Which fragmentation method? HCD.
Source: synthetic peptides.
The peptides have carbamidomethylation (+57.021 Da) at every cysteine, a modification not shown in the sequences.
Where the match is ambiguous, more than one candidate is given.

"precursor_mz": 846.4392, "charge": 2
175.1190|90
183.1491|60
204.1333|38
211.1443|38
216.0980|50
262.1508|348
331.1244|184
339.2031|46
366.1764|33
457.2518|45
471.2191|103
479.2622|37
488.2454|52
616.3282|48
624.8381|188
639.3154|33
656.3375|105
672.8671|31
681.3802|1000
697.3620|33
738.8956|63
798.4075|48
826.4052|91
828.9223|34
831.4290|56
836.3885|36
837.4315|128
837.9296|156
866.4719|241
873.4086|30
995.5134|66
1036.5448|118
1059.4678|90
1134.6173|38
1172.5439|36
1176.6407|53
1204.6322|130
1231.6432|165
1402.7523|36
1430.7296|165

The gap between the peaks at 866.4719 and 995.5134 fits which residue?
The spacing comes out at 129.0415. That corresponds to glutamate (E), residue mass 129.0426.

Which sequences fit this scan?
SQDLPREPLPAPESR (0.99)

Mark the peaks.
| m/z | ion |
|---|---|
| 175.1190 | y1 |
| 262.1508 | y2 |
| 488.2454 | y4 |
| 656.3375 | y6 |
| 866.4719 | y8 |
| 995.5134 | y9 |
| 624.8381 | y11²⁺ |
| 681.3802 | y12²⁺ |
| 738.8956 | y13²⁺ |
| 216.0980 | b2 |
| 331.1244 | b3 |
| 697.3620 | b6 |
| 826.4052 | b7 |
| 1036.5448 | b9 |
| 1204.6322 | b11 |
| 1430.7296 | b13 |
| 471.2191 | y4-NH3 |
| 639.3154 | y6-NH3 |
| 1231.6432 | y11-NH3 |
| 616.3282 | y11-NH3²⁺ |
| 672.8671 | y12-NH3²⁺ |
| 798.4075 | a7 |
| 1176.6407 | a11 |
| 837.4315 | p-H2O²⁺ |
| 837.9296 | p-NH3²⁺ |
| 183.1491 | LP-CO internal |
| 211.1443 | LP internal |

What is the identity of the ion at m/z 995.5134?
For m/z 995.5134, the assignment is y9: the last 9 residues (EPLPAPESR), charge 1+.

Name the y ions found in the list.
y1, y2, y4, y6, y8, y9, y11, y12 and y13.

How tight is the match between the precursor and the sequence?
The theoretical value, m/z 846.4392, yields a relative error of 0.0 ppm.

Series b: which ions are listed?
b2, b3, b6, b7, b9, b11 and b13.